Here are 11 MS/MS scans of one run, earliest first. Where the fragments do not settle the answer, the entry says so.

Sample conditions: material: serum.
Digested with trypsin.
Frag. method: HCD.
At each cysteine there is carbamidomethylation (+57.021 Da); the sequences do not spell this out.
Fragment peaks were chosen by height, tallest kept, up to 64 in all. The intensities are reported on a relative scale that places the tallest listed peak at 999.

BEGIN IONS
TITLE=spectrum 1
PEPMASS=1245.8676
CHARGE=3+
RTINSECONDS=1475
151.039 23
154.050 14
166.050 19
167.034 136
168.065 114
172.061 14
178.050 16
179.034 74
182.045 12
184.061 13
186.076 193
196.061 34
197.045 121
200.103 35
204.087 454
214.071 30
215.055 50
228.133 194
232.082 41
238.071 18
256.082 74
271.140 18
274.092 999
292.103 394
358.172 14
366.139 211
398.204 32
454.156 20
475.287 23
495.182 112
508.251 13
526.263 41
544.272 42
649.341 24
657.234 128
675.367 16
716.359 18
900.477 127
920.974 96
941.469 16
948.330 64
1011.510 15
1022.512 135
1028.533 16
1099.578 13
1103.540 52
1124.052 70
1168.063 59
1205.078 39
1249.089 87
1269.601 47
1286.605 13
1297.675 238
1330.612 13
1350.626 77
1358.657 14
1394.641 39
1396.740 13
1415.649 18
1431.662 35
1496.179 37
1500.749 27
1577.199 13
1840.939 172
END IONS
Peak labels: y5 475.287; y7 675.367; y9 900.477; y10 1028.533; y11 1099.578; y13 1297.675; y13^2 649.341; y14 1396.740; b2 200.103; b3 271.140; b4 358.172; b6 544.272; b10 941.469; y10-NH3 1011.510; b6-H2O 526.263; HexNAc-2H2O oxonium 168.065; HexNAc-H2O oxonium 186.076; HexNAc oxonium 204.087; NeuAc-H2O oxonium 274.092; NeuAc oxonium 292.103; HexHexNAc oxonium 366.139; HexHexNAcNeuAc oxonium 657.234; Y0^2 920.974; Y1^2 1022.512; Y0 1840.939; int(PTAQ) 398.204
Best candidate: AQASSVPTAQPQAEGSLAK with O-linked sugar of composition HexNAc2Hex2NeuAc4 (+1894.646 Da); the site is not settled - fairly high, 90%

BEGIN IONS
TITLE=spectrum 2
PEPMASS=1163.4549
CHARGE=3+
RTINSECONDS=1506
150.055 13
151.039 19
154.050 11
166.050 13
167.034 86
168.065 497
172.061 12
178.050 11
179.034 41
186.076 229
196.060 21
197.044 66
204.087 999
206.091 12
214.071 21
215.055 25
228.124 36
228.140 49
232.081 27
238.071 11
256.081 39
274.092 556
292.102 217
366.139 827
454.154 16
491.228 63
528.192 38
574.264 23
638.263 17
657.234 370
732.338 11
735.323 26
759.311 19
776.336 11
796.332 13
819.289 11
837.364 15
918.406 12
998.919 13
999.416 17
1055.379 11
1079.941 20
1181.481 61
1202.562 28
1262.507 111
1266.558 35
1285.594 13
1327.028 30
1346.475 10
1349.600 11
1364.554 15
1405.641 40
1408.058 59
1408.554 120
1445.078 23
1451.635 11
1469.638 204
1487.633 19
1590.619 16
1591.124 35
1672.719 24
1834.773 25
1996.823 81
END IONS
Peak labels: y4 491.228; y5 638.263; y7 796.332; b7 776.336; y5-CH4SO 574.264; y7-CH4SO 732.338; b7-NH3 759.311; HexNAc-2H2O oxonium 168.065; HexNAc-H2O oxonium 186.076; HexNAc oxonium 204.087; NeuAc-H2O oxonium 274.092; NeuAc oxonium 292.102; HexHexNAc oxonium 366.139; Hex2HexNAc oxonium 528.192; HexHexNAcNeuAc oxonium 657.234; Y1^2 735.323; Y4^2 998.919; Y5^2 1079.941; Y0 1266.558; Y1 1469.638; Y2 1672.719; Y3 1834.773; Y4 1996.823; Y4^2 13C 999.416
Best candidate: LGNWSAM(+15.99)PSCK carrying about 2222 Da of N-glycan of unsettled composition - fairly high, 90%

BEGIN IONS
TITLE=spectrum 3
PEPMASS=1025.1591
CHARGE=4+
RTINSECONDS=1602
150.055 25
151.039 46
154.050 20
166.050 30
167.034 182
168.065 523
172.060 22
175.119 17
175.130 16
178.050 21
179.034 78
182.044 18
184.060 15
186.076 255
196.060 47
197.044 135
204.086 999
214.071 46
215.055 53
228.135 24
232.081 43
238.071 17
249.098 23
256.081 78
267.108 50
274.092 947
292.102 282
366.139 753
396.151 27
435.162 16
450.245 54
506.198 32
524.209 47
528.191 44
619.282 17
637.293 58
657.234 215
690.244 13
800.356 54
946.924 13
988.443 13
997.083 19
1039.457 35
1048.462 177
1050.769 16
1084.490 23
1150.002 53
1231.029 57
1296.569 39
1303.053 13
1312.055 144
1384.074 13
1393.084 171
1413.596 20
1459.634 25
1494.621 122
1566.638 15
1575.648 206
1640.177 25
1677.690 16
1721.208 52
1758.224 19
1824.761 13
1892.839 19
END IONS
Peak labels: y1 175.119; y3 450.245; b2 267.108; b3 396.151; b5 524.209; b6 637.293; b7 800.356; b2-H2O 249.098; b4-H2O 435.162; b5-H2O 506.198; b6-H2O 619.282; HexNAc-2H2O oxonium 168.065; HexNAc-H2O oxonium 186.076; HexNAc oxonium 204.086; NeuAc-H2O oxonium 274.092; NeuAc oxonium 292.102; HexHexNAc oxonium 366.139; Hex2HexNAc oxonium 528.191; HexHexNAcNeuAc oxonium 657.234; Y0^2 946.924; Y1^2 1048.462; Y2^2 1150.002; Y3^2 1231.029; Y4^2 1312.055; Y5^2 1393.084; Y0 1892.839
Best candidate: EHEGAIYPDN(+2204.77)TTDFQR - fairly high, 90%
Formula: C165H253N29O91
Cleavages seen: 7 of 15

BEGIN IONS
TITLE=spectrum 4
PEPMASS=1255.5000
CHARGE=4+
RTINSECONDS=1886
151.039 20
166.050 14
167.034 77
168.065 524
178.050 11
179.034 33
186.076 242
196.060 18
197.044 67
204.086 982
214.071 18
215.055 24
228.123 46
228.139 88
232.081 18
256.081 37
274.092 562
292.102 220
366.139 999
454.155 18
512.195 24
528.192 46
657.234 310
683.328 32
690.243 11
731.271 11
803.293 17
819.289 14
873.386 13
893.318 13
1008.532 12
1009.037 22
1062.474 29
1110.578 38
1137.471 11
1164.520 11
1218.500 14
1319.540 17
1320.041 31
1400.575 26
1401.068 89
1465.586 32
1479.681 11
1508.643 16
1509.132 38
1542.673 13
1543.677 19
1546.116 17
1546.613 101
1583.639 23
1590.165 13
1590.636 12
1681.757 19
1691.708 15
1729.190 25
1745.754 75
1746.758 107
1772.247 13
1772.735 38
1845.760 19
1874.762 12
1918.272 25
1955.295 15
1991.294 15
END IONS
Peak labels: none
Best candidate: unknown

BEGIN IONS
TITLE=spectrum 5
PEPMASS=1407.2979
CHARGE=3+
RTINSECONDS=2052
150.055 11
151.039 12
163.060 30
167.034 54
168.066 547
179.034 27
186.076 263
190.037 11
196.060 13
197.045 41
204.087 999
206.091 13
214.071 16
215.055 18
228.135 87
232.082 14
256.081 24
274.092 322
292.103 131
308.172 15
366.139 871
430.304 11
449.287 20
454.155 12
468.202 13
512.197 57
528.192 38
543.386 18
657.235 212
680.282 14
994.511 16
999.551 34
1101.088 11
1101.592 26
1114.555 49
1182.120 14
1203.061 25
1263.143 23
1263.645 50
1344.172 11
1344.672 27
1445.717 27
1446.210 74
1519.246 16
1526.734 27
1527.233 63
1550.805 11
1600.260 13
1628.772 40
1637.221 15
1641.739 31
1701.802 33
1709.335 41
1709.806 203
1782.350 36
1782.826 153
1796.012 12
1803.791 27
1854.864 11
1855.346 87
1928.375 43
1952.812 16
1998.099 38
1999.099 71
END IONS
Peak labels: y4 430.304; y5 543.386; b4 449.287; HexNAc-2H2O oxonium 168.066; HexNAc-H2O oxonium 186.076; HexNAc oxonium 204.087; NeuAc-H2O oxonium 274.092; NeuAc oxonium 292.103; HexHexNAc oxonium 366.139; HexHexNAcFuc oxonium 512.197; Hex2HexNAc oxonium 528.192; HexHexNAcNeuAc oxonium 657.235; Y1^2 999.551; Y2^2 1101.088; Y3^2 1182.120; Y4^2 1263.143; Y5^2 1344.172; Y1 1998.099; int(QV) 228.135; Y2^2 13C 1101.592; Y4^2 13C 1263.645; Y5^2 13C 1344.672; Y1 13C 1999.099
Best candidate: VVLHPN(+2424.87)YSQVDIGLIK - fairly high, 90%
Formula: C176H287N27O90
Cleavages seen: 3 of 15

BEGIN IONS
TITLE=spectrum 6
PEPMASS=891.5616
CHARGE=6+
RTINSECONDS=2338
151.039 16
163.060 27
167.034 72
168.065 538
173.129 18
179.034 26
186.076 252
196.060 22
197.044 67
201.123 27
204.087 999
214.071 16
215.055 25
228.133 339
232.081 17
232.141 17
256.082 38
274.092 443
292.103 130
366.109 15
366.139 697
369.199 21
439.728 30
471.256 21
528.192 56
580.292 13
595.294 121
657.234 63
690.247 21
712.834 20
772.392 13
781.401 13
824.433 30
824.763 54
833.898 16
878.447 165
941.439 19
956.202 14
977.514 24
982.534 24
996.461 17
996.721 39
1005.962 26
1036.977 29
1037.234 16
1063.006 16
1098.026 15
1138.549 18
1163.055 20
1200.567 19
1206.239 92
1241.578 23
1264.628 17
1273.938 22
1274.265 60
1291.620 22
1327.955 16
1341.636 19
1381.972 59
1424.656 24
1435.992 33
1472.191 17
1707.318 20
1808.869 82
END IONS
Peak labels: y2 232.141; y3 369.199; y5 595.294; y7 781.401; y8 878.447; y8^2 439.728; y9 977.514; y12 1264.628; y13 1424.656; y13^2 712.834; y15^2 833.898; y17^2 941.439; y18^2 1005.962; y20^2 1098.026; y23^2 1241.578; y25^2 1341.636; y27^2 1472.191; b2 201.123; b5 471.256; a2 173.129; HexNAc-2H2O oxonium 168.065; HexNAc-H2O oxonium 186.076; HexNAc oxonium 204.087; HexHexNAc oxonium 366.139; Hex2HexNAc oxonium 528.192; Y0^3 1138.549; Y1^3 1206.239; Y2^3 1273.938; Y3^3 1327.955; Y4^3 1381.972; Y5^3 1435.992; Y0^2 1707.318; Y1^2 1808.869; Y2^3 13C 1274.265
Best candidate: SLGNVNFTVSAEALESQELCGTEVPSVPEHGR plus an N-glycan near 1931 Da; its composition is open - fairly high, 90%

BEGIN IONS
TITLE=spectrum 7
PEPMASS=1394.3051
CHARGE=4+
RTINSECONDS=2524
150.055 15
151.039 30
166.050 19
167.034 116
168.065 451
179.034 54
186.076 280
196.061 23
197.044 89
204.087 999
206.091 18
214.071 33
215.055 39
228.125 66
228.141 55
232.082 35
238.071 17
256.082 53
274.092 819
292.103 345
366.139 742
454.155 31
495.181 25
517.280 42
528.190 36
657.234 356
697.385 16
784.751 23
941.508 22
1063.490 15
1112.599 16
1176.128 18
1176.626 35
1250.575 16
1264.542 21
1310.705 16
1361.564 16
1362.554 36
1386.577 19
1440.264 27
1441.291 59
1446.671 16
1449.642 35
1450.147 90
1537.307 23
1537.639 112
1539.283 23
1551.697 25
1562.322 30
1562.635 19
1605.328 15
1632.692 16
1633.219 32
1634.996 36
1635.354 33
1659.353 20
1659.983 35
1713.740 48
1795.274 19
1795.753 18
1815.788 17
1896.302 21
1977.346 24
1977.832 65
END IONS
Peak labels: none
Best candidate: none found

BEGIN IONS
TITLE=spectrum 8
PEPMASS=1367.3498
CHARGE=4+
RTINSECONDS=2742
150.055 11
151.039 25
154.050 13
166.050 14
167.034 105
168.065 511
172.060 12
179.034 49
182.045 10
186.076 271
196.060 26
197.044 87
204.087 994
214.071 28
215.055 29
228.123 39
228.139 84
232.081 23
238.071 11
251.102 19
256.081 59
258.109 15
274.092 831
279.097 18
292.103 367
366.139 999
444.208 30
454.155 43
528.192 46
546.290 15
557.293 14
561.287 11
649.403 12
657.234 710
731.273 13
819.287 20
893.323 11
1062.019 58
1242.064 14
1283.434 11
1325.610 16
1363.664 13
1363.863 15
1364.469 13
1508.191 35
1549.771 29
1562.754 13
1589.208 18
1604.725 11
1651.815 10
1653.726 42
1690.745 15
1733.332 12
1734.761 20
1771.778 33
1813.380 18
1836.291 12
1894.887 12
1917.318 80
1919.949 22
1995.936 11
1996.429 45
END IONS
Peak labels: none
Best candidate: unknown

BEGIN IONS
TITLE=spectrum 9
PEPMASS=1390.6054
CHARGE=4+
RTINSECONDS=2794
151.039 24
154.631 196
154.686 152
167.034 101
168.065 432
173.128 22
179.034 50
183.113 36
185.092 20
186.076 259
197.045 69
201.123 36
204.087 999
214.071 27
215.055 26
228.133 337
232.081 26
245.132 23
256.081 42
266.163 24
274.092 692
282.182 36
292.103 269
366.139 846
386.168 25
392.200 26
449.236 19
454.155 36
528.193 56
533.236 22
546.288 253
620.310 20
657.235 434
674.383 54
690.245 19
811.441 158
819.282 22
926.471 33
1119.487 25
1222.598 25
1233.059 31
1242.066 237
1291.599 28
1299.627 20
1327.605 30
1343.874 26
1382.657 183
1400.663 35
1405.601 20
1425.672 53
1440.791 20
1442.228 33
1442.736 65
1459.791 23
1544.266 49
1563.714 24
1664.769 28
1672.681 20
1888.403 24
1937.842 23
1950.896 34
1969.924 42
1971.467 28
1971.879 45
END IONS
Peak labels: none
Best candidate: no confident match

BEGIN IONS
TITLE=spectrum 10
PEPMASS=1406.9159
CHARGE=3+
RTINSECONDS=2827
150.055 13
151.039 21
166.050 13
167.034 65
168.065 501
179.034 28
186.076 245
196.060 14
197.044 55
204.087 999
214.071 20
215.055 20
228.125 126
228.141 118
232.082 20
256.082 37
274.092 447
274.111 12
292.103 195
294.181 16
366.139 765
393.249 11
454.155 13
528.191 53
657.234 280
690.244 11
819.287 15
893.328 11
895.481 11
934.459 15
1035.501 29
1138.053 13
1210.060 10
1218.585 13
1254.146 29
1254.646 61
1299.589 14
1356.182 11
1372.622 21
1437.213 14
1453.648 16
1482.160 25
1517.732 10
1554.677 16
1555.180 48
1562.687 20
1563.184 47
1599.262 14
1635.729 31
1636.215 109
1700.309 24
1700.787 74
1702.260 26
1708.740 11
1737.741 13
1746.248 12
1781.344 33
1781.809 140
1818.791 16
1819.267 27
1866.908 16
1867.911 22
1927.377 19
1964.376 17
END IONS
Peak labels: none
Best candidate: unidentified

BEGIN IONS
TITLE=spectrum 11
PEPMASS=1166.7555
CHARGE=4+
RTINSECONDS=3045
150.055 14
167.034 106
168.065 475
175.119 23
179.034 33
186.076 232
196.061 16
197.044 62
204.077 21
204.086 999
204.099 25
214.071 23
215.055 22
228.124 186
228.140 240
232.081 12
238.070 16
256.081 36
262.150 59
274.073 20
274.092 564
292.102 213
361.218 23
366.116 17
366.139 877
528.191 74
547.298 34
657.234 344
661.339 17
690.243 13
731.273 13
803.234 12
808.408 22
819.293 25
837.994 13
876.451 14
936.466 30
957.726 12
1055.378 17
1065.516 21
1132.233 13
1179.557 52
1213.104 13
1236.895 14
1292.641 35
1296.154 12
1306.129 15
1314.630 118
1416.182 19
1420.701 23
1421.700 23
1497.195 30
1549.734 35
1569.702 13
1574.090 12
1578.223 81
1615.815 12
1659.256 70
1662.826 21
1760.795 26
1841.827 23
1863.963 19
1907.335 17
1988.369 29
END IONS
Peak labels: y1 175.119; y2 262.150; y3 361.218; y4 547.298; y5 661.339; y6 808.408; y7 936.466; y8 1065.516; y9 1179.557; y10 1292.641; y11 1420.701; y12 1549.734; y13 1662.826; b8 876.451; HexNAc-2H2O oxonium 168.065; HexNAc-H2O oxonium 186.076; HexNAc oxonium 204.086; NeuAc-H2O oxonium 274.092; NeuAc oxonium 292.102; HexHexNAc oxonium 366.139; Hex2HexNAc oxonium 528.191; HexHexNAcNeuAc oxonium 657.234; Y0^2 1213.104; Y1^2 1314.630; Y2^2 1416.182; Y3^2 1497.195; Y4^2 1578.223; Y5^2 1659.256; y11 13C 1421.700
Best candidate: M(+15.99)LN(+2237.78)TSSLLEQLNEQFNWVSR with an M+1 precursor - fairly high, 90%
Formula: C190H304N34O98S
Cleavages seen: 13 of 19